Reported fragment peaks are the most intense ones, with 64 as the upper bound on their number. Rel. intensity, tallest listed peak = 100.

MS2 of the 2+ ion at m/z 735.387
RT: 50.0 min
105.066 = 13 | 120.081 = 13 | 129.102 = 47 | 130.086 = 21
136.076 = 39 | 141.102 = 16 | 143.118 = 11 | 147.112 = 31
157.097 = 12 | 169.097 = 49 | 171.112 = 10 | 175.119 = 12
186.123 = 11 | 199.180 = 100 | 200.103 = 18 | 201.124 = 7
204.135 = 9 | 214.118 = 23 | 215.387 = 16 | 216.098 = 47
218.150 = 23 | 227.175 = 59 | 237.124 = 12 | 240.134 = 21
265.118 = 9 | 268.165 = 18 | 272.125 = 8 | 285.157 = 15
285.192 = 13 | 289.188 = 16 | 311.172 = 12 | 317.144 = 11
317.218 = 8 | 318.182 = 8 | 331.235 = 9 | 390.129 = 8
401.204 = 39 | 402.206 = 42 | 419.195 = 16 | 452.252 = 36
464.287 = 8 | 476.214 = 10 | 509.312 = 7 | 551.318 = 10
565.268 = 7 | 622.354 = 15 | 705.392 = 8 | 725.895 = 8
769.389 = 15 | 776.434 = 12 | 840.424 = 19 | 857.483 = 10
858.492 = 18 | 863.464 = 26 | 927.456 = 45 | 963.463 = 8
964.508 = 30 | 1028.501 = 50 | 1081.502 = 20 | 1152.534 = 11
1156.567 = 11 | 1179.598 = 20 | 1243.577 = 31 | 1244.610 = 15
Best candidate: ILSQTSAM[+15.9949]AVYAAK
Match confidence: very high, 99%
Modified residues: oxidation on M8; Chemical formula: C64H108N16O21S; Bond coverage: 12 of 13; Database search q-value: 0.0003; Protein: Glutathione transferase (PANT1444_LOCUS5730, A0A7S0HCE3); Location: 80-93; Precursor neutral mass: 1468.759 Da; Residues the ladder does not order: none
What each peak is:
ion	m/z
a2	199.180
b2	227.175
y10	1028.501
y1-H2O	129.102
int SQ	216.098
y9	927.456
immonium Y	136.076
y4	452.252
y1	147.112
y10-CH4SO	964.508
y9-CH4SO	863.464
y2	218.150
y1-NH3	130.086
y12-CH4SO	1179.598
y8	840.424
y3	289.188
y6	622.354
y7	769.389
y11	1156.567
int AV-CO	143.118
int SQT	317.144
y5	551.318
int AV	171.112
y7-CH4SO	705.392
y2-NH3	201.124

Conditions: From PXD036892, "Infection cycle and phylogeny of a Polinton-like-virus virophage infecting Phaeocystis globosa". Sample conditions: method: Q Exactive HF. Proteins were subjected to digestion with trypsin. The experiment used HCD for fragmentation.